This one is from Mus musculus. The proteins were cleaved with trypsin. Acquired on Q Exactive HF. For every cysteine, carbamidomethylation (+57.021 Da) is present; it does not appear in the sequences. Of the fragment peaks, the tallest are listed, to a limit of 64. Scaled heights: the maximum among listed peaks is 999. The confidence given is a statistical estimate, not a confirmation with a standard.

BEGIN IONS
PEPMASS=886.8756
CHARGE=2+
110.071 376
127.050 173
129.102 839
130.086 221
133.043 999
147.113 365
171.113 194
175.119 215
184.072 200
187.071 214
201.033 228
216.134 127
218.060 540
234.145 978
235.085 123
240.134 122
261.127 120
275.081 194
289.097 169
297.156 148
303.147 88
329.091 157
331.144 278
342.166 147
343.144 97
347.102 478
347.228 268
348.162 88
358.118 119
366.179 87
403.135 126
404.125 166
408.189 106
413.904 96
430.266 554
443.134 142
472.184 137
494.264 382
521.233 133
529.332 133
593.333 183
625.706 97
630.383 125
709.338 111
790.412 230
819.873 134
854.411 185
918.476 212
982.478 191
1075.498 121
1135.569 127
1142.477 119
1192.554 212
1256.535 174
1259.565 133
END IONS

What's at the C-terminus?
K (lysine).

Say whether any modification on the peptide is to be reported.
Modified: yes (oxidation on M14).

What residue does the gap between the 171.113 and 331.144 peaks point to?
The gap equals 160.031 and corresponds to cysteine (C) with carbamidomethylation, which has a residue mass of 160.031.

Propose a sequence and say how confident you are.
LGCGEGGCGACTVM(ox)ISK
Assignment confidence: almost certain
Competing matches: nothing close

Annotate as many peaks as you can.
* 147.113 = y1 +K
* 234.145 = y2 +S
* 347.228 = y3 +I
* 494.264 = y4 +M(ox)
* 593.333 = y5 +V
* 854.411 = y7 +CT
* 982.478 = y9 +GA
* 1256.535 = y12 +GGC
* 171.113 = b2 +LG
* 331.144 = b3 +C
* 129.102 = y1-H2O
* 130.086 = y1-NH3
* 216.134 = y2-H2O
* 430.266 = y4-CH4SO
* 529.332 = y5-CH4SO
* 630.383 = y6-CH4SO
* 790.412 = y7-CH4SO
* 918.476 = y9-CH4SO
* 303.147 = a3
* 275.081 = int GCG
* 289.097 = int CGA
* 329.091 = int CGE-H2O
* 347.102 = int CGE
* 404.125 = int GCGE
* 133.043 = imm(C(cam))

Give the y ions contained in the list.
y1, y2, y3, y4, y5, y7, y9 and y12.

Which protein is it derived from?
Xanthine dehydrogenase/oxidase (Xdh, Q00519), residues 44 to 60.

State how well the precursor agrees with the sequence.
We calculate m/z 886.8754, so the error is +0.3 ppm.

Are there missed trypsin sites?
No site was missed.